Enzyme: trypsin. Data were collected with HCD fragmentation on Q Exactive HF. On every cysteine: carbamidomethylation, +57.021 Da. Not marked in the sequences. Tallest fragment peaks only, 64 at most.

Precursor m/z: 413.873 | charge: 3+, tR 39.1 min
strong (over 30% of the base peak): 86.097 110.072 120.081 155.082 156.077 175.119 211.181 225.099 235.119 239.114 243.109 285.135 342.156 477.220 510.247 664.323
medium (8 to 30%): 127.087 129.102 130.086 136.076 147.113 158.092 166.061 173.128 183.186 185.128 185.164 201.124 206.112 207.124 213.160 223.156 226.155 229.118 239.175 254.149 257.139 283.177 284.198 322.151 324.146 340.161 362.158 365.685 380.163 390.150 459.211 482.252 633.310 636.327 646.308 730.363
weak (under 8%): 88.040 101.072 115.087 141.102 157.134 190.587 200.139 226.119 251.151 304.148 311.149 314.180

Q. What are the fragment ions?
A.
156.077 → y1 +H
243.109 → y2 +S
190.587 → y3(2+) +H
477.220 → y4 +P
239.114 → y4(2+)
633.310 → y6 +GV
730.363 → y7 +P
365.685 → y7(2+)
285.135 → b2 +HF
342.156 → b3 +G
510.247 → b5 +PA
664.323 → b7 +PG
225.099 → y2-H2O
362.158 → y3-H2O
459.211 → y4-H2O
324.146 → b3-H2O
646.308 → b7-H2O
257.139 → a2
482.252 → a5
636.327 → a7
127.087 → int. GP-CO
155.082 → int. GP
207.124 → int. PH-CO
226.119 → int. GPA
235.119 → int. PH
254.149 → int. PGV
322.151 → int. PHS
110.072 → H immonium
120.081 → F immonium

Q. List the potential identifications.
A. HFGPAPGVPHSH
Estimated confidence: confident

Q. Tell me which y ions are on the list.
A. y1, y2, y3, y4, y6 and y7.